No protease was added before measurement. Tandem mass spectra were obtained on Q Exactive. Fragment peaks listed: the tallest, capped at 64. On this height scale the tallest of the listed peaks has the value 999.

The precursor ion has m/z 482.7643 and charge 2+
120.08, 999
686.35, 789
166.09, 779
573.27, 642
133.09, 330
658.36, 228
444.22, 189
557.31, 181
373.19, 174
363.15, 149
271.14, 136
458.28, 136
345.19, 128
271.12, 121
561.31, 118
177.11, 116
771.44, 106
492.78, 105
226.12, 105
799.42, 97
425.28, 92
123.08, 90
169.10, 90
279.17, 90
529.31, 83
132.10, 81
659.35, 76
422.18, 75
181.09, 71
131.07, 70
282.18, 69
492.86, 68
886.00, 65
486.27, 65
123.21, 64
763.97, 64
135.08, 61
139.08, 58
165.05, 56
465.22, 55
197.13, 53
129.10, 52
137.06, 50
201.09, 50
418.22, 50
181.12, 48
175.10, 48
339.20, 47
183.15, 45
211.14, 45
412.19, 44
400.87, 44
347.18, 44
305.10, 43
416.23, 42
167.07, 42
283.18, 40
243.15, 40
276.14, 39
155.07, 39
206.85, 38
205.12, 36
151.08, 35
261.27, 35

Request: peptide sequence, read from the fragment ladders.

The precursor at m/z 482.7643, charge 2+, has a neutral mass of 963.514 Da.

Reading from the N-terminal end, the b series starts at a proton (1.007):
b2 211.14: +210.13 = perhaps L/I + P (order unknown)
b3 282.18: +71.04 = A
b4 339.20: +57.02 = G
b5 486.27: +147.07 = F
b6 557.31: +71.04 = A
b7 686.35: +129.04 = E
b8 799.42: +113.07 = L/I
MH+ less water exceeds the last b ion by 147.09, corresponding to F

Reading, N- to C-terminus: [210.13 Da]AGFAELF (unresolved stretches are given as masses). I and L are not distinguished.

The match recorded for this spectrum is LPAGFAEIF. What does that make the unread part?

The gap of 210.13 is LP, calculated 210.137.
Peptide mass: 963.507 Da (calculated).

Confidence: confident, 99%
Peak assignments: 166.09 is y1 | 183.15 is a2 | 211.14 is b2 | 226.12 is internal PAG | 276.14 is internal AGF | 279.17 is y2 | 282.18 is b3 | 339.20 is b4 | 373.19 is internal PAGF | 444.22 is internal PAGFA | 458.28 is a5 | 486.27 is b5 | 529.31 is a6 | 557.31 is b6 | 573.27 is internal PAGFAE | 686.35 is b7 | 771.44 is a8 | 799.42 is b8